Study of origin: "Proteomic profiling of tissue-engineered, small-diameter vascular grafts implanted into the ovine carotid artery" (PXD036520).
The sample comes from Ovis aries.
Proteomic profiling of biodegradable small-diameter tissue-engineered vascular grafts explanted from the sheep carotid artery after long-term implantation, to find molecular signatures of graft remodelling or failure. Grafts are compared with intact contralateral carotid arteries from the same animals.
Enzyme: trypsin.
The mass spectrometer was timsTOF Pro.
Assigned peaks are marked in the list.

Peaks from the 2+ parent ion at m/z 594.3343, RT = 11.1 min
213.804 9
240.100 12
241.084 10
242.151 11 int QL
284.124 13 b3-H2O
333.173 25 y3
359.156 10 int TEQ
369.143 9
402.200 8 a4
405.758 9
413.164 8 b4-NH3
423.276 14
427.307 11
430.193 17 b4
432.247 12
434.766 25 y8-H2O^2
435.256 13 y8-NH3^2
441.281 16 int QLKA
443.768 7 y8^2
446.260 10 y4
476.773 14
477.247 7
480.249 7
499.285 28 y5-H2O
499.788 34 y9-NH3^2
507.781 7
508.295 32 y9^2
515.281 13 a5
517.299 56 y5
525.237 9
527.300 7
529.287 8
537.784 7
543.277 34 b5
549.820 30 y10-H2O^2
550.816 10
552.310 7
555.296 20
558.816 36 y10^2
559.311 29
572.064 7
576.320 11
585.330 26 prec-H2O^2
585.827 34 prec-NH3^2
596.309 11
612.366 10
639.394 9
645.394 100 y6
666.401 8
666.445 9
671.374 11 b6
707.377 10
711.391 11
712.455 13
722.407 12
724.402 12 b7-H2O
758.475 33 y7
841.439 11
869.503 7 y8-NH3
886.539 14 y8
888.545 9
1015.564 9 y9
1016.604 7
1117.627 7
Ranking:
1. ATEQLKALGEK - 0.99
Modified residues: none
Calculated monoisotopic mass: 1186.6558 Da
Matched intensity: 65%
Bonds covered: 8 of 10
Residues the ladder does not order: G9-K11